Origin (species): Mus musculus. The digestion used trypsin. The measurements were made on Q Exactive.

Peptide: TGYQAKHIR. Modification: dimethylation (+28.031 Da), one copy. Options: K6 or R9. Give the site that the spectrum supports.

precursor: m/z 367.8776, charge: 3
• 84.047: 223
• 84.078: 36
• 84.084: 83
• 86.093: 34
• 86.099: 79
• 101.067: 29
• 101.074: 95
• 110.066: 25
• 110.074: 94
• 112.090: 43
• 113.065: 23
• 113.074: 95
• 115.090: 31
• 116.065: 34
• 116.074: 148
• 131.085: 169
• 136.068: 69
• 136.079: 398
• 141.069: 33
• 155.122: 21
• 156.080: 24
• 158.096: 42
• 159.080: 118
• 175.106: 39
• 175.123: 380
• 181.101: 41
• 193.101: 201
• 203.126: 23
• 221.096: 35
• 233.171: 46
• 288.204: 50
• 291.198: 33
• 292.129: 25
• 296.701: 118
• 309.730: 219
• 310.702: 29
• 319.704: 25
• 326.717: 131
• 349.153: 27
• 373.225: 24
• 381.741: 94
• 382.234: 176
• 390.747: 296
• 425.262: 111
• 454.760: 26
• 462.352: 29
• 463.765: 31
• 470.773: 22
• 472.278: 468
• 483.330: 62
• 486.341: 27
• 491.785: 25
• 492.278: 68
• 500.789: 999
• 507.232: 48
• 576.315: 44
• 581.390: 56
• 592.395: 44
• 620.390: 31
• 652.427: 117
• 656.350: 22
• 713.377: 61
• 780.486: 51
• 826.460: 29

site: K6 | peptide: TGYQAK[Dimethyl]HIR. K6 fits y2 at 288.204 and y3 at 425.262; the alternative, R9, fails to.

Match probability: 0.90
Labelled peaks:
  288.204 y2
  425.262 y3
  581.390 y4
  291.198 y4(2+)
  652.427 y5
  326.717 y5(2+)
  780.486 y6
  390.747 y6(2+)
  472.278 y7(2+)
  500.789 y8(2+)
  382.234 y6-NH3(2+)
  463.765 y7-NH3(2+)
  492.278 y8-NH3(2+)
  292.129 int(YQ)
  349.153 int(GYQ)